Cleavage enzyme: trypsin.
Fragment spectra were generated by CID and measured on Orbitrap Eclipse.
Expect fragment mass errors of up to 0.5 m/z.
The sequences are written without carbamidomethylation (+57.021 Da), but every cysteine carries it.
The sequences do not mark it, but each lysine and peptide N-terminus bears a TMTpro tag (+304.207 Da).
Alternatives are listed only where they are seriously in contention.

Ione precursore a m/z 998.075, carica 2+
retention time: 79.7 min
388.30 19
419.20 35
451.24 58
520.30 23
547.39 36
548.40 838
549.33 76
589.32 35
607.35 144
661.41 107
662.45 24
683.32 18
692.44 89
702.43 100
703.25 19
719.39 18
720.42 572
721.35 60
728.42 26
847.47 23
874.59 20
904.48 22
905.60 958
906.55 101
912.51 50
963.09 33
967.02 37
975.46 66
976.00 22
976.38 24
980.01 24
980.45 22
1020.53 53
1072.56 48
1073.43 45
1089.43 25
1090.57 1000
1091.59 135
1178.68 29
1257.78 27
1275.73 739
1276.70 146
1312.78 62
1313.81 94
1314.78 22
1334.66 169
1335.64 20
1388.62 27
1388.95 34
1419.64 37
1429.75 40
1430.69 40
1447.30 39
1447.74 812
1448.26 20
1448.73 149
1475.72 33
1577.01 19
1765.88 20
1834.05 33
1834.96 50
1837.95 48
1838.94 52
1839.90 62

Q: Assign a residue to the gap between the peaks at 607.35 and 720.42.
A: Peak-to-peak difference 113.07; matches leucine or isoleucine (L/I), residue mass 113.08.

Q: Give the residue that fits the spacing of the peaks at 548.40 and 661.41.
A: The gap comes to 113.01. The residue that fits is leucine or isoleucine (L/I), residue mass 113.08.

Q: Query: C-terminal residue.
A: K = lysine.

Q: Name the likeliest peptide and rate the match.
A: NTSLPGTDPFLPK
Chance of being right: 0.99

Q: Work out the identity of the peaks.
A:
mz,ion
419.20,b1
451.24,y1
520.30,b2
548.40,y2
549.33,y2 13C
589.32,b3-H2O
607.35,b3
661.41,y3
662.45,y3 13C
692.44,a4
702.43,b4-H2O
720.42,b4
721.35,b4 13C
874.59,b6
905.60,y5
906.55,y5 13C
975.46,b7
1020.53,y6
1072.56,b8-H2O
1090.57,b8
1091.59,b8 13C
1178.68,y8
1257.78,y9-H2O
1275.73,y9
1276.70,y9 13C
1334.66,b10
1335.64,b10 13C
1429.75,b11-H2O
1430.69,b11-NH3
1447.74,b11
1475.72,y11

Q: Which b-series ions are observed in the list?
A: b1, b2, b3, b4, b6, b7, b8, b10 and b11.